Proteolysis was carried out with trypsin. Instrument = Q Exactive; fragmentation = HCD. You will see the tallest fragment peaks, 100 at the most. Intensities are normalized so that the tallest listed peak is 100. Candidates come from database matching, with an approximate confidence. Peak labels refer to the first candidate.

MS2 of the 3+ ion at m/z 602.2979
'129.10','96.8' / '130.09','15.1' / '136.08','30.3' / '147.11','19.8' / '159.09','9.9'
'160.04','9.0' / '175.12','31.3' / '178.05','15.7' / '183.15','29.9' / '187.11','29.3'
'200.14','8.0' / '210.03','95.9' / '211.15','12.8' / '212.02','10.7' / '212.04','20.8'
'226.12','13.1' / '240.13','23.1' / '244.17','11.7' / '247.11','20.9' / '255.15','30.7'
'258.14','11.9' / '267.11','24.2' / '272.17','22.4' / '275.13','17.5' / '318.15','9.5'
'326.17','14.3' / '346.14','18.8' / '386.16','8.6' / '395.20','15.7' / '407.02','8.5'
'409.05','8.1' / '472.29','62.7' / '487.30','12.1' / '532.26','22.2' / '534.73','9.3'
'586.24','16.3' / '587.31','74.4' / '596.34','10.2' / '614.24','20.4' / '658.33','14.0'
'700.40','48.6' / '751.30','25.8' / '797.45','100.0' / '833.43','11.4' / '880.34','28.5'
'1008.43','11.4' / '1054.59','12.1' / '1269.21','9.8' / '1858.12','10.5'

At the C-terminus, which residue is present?
It is arginine (R).

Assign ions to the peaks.
y1 +R 175.12
y2 +P 272.17
y4 +SL 472.29
y5 +D 587.31
y6 +L 700.40
y7 +P 797.45
y9 +EK 1054.59
b3 +[Gln->pyro-Glu]-QYA 346.14
b5 +MH 614.24
b6 +H 751.30
b7 +E 880.34
b8 +K 1008.43
y2-NH3 255.15
a2 247.11
a3 318.15
a5 586.24
internal PL-CO 183.15
internal PL 211.15
internal EK-H2O 240.13
internal EK 258.14
internal HE 267.11
internal HH 275.13
internal PLD 326.17
internal HEK 395.20
internal HHEK 532.26
imm Y 136.08

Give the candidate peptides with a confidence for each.
[Gln->pyro-Glu]-QYAMHHEKPLDSLPR (prob. 99%)